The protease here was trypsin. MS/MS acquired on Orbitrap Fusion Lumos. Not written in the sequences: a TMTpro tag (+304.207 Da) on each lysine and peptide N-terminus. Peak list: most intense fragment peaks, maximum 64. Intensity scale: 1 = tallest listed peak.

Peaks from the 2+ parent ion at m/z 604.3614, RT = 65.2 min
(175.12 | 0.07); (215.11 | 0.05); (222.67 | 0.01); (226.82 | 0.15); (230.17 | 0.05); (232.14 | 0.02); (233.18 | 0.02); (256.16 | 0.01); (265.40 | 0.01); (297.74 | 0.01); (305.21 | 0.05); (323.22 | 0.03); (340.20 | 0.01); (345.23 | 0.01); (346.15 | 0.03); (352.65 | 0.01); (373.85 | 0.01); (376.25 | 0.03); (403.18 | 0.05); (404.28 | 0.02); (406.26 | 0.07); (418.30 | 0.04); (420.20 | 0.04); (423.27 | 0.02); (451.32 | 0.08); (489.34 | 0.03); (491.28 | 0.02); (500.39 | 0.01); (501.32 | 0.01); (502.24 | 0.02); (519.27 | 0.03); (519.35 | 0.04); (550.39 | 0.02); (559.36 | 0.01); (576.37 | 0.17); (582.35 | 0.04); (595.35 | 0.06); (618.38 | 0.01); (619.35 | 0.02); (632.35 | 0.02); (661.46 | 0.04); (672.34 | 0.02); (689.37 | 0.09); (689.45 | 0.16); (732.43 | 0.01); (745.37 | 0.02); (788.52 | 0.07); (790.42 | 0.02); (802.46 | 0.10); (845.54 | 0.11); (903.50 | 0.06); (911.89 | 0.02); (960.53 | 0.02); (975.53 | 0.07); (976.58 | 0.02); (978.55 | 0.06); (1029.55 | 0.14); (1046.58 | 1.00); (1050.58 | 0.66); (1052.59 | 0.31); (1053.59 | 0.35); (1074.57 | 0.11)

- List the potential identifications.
  TLGIVGMGR (99%)

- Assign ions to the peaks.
  576.37 (b3) | 689.45 (b4) | 845.54 (b6) | 802.46 (y8) | 689.37 (y7) | 175.12 (y1) | 788.52 (b5) | 406.26 (b1) | 595.35 (parent-H2O^2) | 215.11 (y2-NH3) | 305.21 (tag ion) | 403.18 (y4-NH3) | 420.20 (y4) | 519.35 (b2) | 661.46 (a4) | 519.27 (y5) | 346.15 (y3-NH3) | 502.24 (y5-NH3) | 976.58 (b7) | 672.34 (y7-NH3) | 232.14 (y2) | 632.35 (y6)

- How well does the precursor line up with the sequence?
  theoretical_mz=604.3612; error=+0.3 ppm.

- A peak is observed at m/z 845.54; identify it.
  That's b6 at m/z 845.54, in other words the first 6 residues (TLGIVG), charge 1+.

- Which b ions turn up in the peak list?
  b1, b2, b3, b4, b5, b6 and b7.